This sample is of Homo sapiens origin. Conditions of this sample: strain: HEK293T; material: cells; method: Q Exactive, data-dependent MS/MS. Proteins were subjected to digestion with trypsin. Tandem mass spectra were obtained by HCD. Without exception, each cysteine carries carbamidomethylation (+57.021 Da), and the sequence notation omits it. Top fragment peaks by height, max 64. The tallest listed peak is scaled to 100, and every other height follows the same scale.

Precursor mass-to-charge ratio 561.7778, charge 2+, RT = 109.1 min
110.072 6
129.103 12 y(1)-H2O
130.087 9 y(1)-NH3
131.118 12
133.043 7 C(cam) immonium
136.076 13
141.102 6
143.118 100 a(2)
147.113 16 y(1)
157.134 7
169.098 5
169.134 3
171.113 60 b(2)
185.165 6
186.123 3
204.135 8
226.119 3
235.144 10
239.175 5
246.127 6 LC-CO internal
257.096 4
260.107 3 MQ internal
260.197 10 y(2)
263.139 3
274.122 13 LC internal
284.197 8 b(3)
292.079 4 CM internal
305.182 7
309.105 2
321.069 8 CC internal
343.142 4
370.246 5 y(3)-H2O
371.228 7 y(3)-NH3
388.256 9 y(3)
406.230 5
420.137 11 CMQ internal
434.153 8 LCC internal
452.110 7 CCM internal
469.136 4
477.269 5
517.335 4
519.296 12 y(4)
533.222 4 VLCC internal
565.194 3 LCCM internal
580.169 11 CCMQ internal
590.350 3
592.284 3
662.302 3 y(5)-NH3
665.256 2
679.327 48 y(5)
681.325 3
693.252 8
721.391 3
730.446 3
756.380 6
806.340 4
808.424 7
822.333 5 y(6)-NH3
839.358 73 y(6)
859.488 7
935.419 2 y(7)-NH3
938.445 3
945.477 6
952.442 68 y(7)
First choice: AVLCCMQLK
Conf.: confident, 99%
Modifications: only the fixed ones | Monoisotopic mass: 1121.5395 Da | Mass error: +1.3 ppm | Explained intensity: 74% | Neutral mass: 1121.541 Da | Order not fixed by the main ion series: A1-V2
Likely interfering peptide: GLIPAGTQHSMIATTGK (3+, m/z 561.64): 204.14: y(2), 305.18: y(3), 406.23: y(4), 477.27: y(5), 590.35: y(6), 721.39: y(7), 808.42: y(8), 945.48: y(9)